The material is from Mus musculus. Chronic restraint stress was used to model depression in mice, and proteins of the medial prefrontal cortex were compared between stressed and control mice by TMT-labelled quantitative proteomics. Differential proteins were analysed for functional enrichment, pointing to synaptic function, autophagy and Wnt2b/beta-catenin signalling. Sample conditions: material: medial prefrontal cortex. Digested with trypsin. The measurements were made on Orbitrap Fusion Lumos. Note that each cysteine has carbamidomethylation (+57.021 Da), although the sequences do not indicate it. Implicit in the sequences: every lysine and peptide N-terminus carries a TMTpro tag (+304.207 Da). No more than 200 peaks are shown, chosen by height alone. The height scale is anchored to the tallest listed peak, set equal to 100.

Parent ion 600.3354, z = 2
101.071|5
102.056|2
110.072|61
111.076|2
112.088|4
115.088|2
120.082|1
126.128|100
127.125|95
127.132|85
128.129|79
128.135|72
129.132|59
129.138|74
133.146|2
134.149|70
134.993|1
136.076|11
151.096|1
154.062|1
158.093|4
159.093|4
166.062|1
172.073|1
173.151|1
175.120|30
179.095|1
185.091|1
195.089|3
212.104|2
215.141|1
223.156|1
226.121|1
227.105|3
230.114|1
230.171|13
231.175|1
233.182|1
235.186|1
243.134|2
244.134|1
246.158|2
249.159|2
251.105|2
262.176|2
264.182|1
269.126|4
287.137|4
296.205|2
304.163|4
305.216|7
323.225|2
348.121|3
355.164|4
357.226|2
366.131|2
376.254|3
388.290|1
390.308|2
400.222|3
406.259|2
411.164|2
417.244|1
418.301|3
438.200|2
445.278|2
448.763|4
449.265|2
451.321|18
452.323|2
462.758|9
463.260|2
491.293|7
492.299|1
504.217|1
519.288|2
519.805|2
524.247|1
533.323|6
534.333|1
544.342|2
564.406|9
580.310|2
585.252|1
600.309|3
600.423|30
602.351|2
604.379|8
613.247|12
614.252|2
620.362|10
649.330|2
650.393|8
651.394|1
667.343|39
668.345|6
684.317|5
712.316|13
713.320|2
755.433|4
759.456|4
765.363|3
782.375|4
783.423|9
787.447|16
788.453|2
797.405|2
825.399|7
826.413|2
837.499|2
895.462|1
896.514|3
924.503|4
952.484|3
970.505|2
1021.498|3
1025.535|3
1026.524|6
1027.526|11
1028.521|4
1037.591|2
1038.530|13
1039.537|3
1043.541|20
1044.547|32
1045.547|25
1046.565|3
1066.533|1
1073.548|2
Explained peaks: y1 at 175.12; y2 at 304.16; y3 at 417.24; y4 at 580.31; y5 at 667.34; y6 at 782.38; b1 at 418.30; b2 at 533.32; b3 at 620.36; b4 at 783.42; b5 at 896.51; b6 at 1025.54; y1-NH3 at 158.09; y2-NH3 at 287.14; y3-NH3 at 400.22; y5-H2O at 649.33; b3-H2O at 602.35; a1 at 390.31; a4 at 755.43; int(DSY-H2O) at 348.12; int(DSY) at 366.13; imm E at 102.06; imm R-NH3 at 112.09; imm Y at 136.08; tag ion at 305.22; reporter ion at 126.13; reporter ion at 127.13; reporter ion at 127.13; reporter ion at 128.13; reporter ion at 128.14; reporter ion at 129.13; reporter ion at 129.14; reporter ion at 133.15; reporter ion at 134.15; y5 isotope at 668.35
Likeliest peptide: IDSYIER
Confidence in the match: high, 99%
Calculated monoisotopic mass: 1198.6518 Da
Precursor error: +3.7 ppm
Bond coverage: 6 of 6
Protein match: Mast/stem cell growth factor receptor Kit (Kit, P05532)
Position in protein: 746-752
Precursor neutral mass: 1198.656 Da
Residues whose order the peaks leave open: none